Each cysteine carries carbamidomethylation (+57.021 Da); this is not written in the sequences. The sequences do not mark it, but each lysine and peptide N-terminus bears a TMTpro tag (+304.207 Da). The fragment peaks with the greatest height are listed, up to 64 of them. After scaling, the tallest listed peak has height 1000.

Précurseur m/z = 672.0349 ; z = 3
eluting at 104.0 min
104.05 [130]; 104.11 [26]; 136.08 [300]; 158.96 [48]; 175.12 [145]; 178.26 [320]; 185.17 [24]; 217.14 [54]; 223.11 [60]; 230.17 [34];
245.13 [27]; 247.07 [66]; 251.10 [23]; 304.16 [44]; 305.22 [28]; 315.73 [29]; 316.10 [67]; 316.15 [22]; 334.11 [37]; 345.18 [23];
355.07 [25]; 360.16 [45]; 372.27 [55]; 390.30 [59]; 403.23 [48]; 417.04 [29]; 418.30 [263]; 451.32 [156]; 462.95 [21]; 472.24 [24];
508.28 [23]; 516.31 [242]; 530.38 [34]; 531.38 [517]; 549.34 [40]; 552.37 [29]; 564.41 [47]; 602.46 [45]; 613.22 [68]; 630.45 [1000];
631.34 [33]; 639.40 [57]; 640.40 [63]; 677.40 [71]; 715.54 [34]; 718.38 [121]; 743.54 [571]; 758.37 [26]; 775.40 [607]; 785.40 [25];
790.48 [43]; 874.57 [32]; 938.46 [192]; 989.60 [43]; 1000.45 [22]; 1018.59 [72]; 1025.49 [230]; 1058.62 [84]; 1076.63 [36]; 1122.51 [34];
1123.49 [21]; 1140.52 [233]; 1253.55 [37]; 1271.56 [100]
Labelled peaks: y1 (175.12); y2 (304.16); y3 (403.23); y4 (516.31); y5 (631.34); y6 (718.38); y7 (775.40); y8 (938.46); y9 (1025.49); y10 (1140.52); y11 (1271.56); b1 (418.30); b2 (531.38); b3 (630.45); b4 (743.54); b5 (874.57); b6 (989.60); b7 (1076.63); y7-17 (758.37); y10-18 (1122.51); y10-17 (1123.49); y11-18 (1253.55); b7-18 (1058.62); a1 (390.30); a3 (602.46); a4 (715.54); internal IM-28 (217.14); internal SY-28 (223.11); internal IM (245.13); internal MD (247.07); internal SY (251.10); internal MDS-18 (316.10); internal SDL (316.15); internal MDS (334.11); internal IMD (360.16); Imm-M (104.05); Imm-Y (136.08); tag ion (305.22)
Leading candidate: IIVIMDSYGSDLVER
Assignment confidence: very strong
PTMs: only the fixed ones | Bonds covered: 14 of 14 | Stretches of unproven order: none

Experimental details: Sample origin: Mus musculus. Sample conditions: material: heart. The sample was digested using trypsin. Which instrument and fragmentation? Orbitrap Fusion Lumos and HCD.